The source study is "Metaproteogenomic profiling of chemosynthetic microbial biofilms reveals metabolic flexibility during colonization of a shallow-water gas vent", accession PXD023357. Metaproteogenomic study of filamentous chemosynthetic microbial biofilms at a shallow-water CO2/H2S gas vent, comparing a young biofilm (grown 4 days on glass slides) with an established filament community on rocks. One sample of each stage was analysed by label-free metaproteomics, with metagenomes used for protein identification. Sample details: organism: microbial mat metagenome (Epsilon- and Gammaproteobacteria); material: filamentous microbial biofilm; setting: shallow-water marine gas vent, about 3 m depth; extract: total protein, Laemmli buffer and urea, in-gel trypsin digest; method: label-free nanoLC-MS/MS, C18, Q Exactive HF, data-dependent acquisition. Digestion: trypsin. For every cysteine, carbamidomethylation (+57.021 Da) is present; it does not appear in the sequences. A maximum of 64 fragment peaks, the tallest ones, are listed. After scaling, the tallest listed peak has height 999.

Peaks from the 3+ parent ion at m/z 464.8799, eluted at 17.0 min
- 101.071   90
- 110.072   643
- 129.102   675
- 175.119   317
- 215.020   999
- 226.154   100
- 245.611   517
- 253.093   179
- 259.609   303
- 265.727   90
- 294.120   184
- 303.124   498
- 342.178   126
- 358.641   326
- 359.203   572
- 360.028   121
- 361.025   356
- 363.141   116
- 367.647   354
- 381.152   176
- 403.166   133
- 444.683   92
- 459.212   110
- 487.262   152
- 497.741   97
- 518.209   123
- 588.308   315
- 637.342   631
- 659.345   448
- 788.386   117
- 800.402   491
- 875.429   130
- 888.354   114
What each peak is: 110.072 is H immonium, 359.203 is y3, 303.124 is b5 2+, 659.345 is y6, 367.647 is b6 2+, 358.641 is b6-H2O 2+, 175.119 is y1, 588.308 is y5, 259.609 is b4 2+, 294.120 is b5-H2O 2+, 253.093 is b2, 381.152 is b3, 487.262 is y4, 403.166 is b7 2+, 875.429 is y8, 342.178 is y3-NH3, 518.209 is b4, 788.386 is y7, 363.141 is b3-H2O, 888.354 is b8-H2O, 497.741 is y9-H2O 2+, 444.683 is b8-H2O 2+, 101.071 is Q immonium
Peptide matches:
1. HDQHSEATQPSR: very high, 99%
Modified residues: none; Chemical formula: C55H85N21O22; Theoretical neutral mass: 1391.6178 Da; Mass error: +0.0 ppm; Explained intensity: 58%; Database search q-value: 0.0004